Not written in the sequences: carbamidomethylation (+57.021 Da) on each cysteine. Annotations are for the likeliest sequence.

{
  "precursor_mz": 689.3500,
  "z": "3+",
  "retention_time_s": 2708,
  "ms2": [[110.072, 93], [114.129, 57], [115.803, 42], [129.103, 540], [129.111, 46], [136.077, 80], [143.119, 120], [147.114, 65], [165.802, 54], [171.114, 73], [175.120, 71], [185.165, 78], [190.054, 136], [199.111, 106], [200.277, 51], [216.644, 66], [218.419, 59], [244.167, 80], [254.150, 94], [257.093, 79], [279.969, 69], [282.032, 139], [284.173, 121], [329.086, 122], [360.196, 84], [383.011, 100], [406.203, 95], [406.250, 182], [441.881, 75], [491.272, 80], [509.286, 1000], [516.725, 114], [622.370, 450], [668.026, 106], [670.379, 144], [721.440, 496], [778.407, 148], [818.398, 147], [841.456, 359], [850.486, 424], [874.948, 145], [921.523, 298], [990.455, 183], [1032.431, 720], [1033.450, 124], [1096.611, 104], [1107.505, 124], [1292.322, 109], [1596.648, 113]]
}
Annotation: y(1) = 147.114, y(2) = 284.173, y(4) = 509.286, y(5) = 622.370, y(6) = 721.440, y(7) = 850.486, y(8) = 921.523, y(17) 2+ = 874.948, b(1) = 190.054, b(10) = 1032.431, b(10) 2+ = 516.725, y(1)-H2O = 129.103, y(4)-H2O = 491.272, b(2)-CH4SO = 254.150, Imm-H = 110.072
Likeliest peptide: [Acetyl]-M[Oxidation]KPGATGESDLAEVLPQHK
Confidence in the match: firm
Modifications: acetylation on the N-terminus and oxidation on M1
Elemental formula: C88H144N24O31S
Theoretical neutral mass: 2065.0150 Da
Precursor mass error: +6.4 ppm
Protein match: Acyl-CoA dehydrogenase family member 11 (ACAD11, Q709F0)
Position in protein: 1-19
Taxon: Homo sapiens
Neutral mass: 2065.028 Da
Order not fixed by the main ion series: P3-D10, P16-Q17

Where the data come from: Sample from Homo sapiens. Proteins were subjected to digestion with trypsin. Acquired with HCD fragmentation.